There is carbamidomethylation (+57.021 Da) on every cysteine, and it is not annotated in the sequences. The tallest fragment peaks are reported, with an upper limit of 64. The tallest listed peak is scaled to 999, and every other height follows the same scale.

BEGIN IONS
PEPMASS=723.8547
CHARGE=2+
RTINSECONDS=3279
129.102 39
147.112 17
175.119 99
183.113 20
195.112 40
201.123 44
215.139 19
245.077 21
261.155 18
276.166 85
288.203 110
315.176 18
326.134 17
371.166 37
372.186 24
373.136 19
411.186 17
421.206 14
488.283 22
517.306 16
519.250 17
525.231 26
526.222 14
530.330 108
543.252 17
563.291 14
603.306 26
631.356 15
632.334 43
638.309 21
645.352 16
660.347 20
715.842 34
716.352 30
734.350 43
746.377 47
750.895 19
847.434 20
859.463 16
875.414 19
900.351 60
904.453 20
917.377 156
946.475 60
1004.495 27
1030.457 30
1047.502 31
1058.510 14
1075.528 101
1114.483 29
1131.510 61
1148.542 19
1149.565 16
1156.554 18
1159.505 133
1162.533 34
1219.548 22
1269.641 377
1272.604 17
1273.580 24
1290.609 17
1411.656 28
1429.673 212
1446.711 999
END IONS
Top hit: RQEEMQDLEIR
How sure: very high, 99%
Modifications: none
Elemental formula: C58H99N19O22S
Calculated monoisotopic mass: 1445.6933 Da
Error: +1.1 ppm
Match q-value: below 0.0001
From protein: ODAD1 central coiled coil region domain-containing protein (g.30905, A0A1B6F7H8)
Position in protein: 242-252
Explained peaks: {"175.12": "y1", "288.20": "y2", "530.33": "y4", "645.35": "y5", "904.45": "y7", "1162.53": "y9", "1290.61": "y10", "543.25": "b4", "917.38": "b7", "1030.46": "b8", "1159.51": "b9", "1273.58": "y10-NH3", "526.22": "b4-NH3", "900.35": "b7-NH3", "1131.51": "a9"}
Further peaks fit a co-eluting peptide: GQITSVDDLNTQR [z=2] - y5 631.36, y6 746.38, y9 1047.50, b12 1272.60

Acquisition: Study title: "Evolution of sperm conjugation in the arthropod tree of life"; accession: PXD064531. Conditions of this sample: organism: Cuerna striata; material: spermatostyles (pooled from several males); extract: SDS-PAGE gel slice, in-gel tryptic digest; fraction: gel slice 2. The sample was digested using trypsin. Tandem mass spectra were obtained on Orbitrap Fusion Lumos.